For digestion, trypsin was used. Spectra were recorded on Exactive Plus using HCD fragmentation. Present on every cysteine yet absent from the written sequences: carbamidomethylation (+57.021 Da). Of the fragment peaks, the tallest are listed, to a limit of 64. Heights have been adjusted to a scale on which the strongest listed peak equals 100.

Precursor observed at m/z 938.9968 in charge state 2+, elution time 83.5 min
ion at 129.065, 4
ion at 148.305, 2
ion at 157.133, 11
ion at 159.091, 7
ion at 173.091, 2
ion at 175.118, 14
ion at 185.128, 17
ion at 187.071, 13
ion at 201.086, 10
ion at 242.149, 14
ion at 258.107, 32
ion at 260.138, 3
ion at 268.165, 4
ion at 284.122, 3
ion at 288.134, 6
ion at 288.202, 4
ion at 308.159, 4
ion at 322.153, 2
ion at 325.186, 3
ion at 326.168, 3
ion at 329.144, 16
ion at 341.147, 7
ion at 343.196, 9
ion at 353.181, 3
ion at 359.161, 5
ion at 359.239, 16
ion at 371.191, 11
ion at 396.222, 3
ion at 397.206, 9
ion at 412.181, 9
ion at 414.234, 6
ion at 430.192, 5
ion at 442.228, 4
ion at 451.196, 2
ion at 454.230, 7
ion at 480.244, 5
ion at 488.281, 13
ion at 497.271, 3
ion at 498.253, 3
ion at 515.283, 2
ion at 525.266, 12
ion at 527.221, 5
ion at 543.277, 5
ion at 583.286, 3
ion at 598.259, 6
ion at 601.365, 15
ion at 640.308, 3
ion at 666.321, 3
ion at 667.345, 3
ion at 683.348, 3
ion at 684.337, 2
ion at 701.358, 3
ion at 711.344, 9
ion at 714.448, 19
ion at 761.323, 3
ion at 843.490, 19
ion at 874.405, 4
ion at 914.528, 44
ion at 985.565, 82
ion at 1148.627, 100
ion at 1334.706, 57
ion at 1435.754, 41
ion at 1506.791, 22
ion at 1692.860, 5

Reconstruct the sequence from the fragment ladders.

The precursor, m/z 938.9968 with charge state 2+, has neutral mass 1875.979 Da.

y series | from C-terminus | start H2O + H+ (19.018):
y1 175.118: +156.100 = R
y2 288.202: +113.084 = L/I
y3 359.239: +71.037 = A
y4 488.281: +129.042 = E
y5 601.365: +113.084 = L/I
y6 714.448: +113.083 = L/I
y7 843.490: +129.042 = E
y8 914.528: +71.038 = A
y9 985.565: +71.037 = A
y10 1148.627: +163.062 = Y
y11 1334.706: +186.079 = W
y12 1435.754: +101.048 = T
y13 1506.791: +71.037 = A
y 1692.860: +186.069 = maybe W, or A + D, or E + G; order not shown
Last y -> MH+ (whole peptide): 184.13 = maybe A + L/I; order not shown

b series, read from the N-terminus, starting from a proton (1.007):
b2 185.128: +184.121 = maybe A + L/I; order not shown
b3 242.149: +57.021 = G
b4 371.191: +129.042 = E
b5 442.228: +71.037 = A
b6 543.277: +101.049 = T

Putting the steps together: [184.121 Da]GEATWYAAELLEALR. This is not a full sequence. L is written for L/I.

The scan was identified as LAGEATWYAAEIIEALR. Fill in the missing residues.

184.121 = LA (calculated 184.121)
Whole peptide: calculated 1875.973 Da, measured 1875.979.

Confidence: 0.99
Ion assignments:
int(AG)	129.065
a(2)	157.133
W immonium	159.091
int(AT)	173.091
y(1)	175.118
b(2)	185.128
int(GE)	187.071
int(EA)	201.086
b(3)	242.149
int(AGE)	258.107
int(TW-CO)	260.138
int(TW)	288.134
y(2)	288.202
int(AGEA)	329.144
a(4)	343.196
b(4)-H2O	353.181
y(3)	359.239
b(4)	371.191
a(5)	414.234
b(5)	442.228
int(TWY)	451.196
y(4)	488.281
a(6)	515.283
b(6)-H2O	525.266
b(6)	543.277
y(5)	601.365
b(7)-H2O	711.344
y(6)	714.448
y(7)	843.490
b(8)-H2O	874.405
y(8)	914.528
y(9)	985.565
y(10)	1148.627
y(11)	1334.706
y(12)	1435.754
y(13)	1506.791
y(15)	1692.860